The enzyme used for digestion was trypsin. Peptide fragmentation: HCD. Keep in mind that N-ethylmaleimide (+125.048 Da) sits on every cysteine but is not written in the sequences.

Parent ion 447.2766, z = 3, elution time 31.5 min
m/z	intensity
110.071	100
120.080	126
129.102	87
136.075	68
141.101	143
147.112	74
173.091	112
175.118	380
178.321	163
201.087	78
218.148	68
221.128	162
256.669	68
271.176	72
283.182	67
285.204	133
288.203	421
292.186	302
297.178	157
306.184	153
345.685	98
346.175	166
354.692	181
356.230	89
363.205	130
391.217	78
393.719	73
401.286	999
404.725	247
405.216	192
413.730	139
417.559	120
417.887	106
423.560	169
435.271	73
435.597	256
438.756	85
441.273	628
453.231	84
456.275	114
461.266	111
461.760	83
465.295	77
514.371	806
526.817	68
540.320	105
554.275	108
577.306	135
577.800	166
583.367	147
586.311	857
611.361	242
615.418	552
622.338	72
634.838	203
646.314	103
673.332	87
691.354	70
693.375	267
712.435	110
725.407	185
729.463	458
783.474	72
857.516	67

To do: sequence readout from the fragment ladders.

At charge 3+, a precursor m/z of 447.2766 gives a neutral mass of 1338.808 Da.

In the y series, reading runs from the C-terminus and begins at water plus a proton (19.018):
y1 175.118: +156.100 = R
y2 288.203: +113.085 = L/I
y3 401.286: +113.083 = L/I
y4 514.371: +113.085 = L/I
y5 615.418: +101.047 = T
y6 729.463: +114.045 = N
y? 857.516: +128.053 = a gap that could be Q, or A + G
The last y ion falls 482.30 short of MH+, which corresponds to a stretch that the mass alone does not identify

Starting from a proton (1.007), the b series reads from the N-terminus:
b2 285.204: +284.197 = a gap that could be K + R
b? 540.320: +255.116 = a stretch that the mass alone does not identify
b? 611.361: +71.041 = A
b? 725.407: +114.046 = N

The complement of y 857.516 lies 198.10 from b 285.204: a gap that could be P + T
The complement of y 857.516 lies 57.01 from b 540.320: G

Combined: {284.197}{198.10}GANTLLLR. These steps give only the mass of each gap. L = Leu or Ile.

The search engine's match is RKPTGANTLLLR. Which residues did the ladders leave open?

RK weighs 284.196, for the gap of 284.197.
PT weighs 198.100, for the gap of 198.10.
Its calculated mass is 1338.810 Da, and the precursor gives 1338.808.

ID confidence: almost certain
Peak annotations:
* 175.12 = y1
* 271.18 = y2-NH3
* 285.20 = b2
* 288.20 = y2
* 297.18 = b6-H2O++
* 306.18 = b6++
* 354.69 = b7-NH3++
* 356.23 = y6-H2O++
* 363.21 = b7++
* 401.29 = y3
* 404.73 = b8-H2O++
* 405.22 = b8-NH3++
* 413.73 = b8++
* 441.27 = precursor-H2O+++
* 461.27 = b9-H2O++
* 461.76 = b9-NH3++
* 465.30 = b4-H2O
* 514.37 = y4
* 526.82 = b10++
* 540.32 = b5
* 583.37 = b11++
* 611.36 = b6
* 615.42 = y5
* 712.44 = y6-NH3
* 725.41 = b7
* 729.46 = y6
* 783.47 = y7-NH3
* 857.52 = y8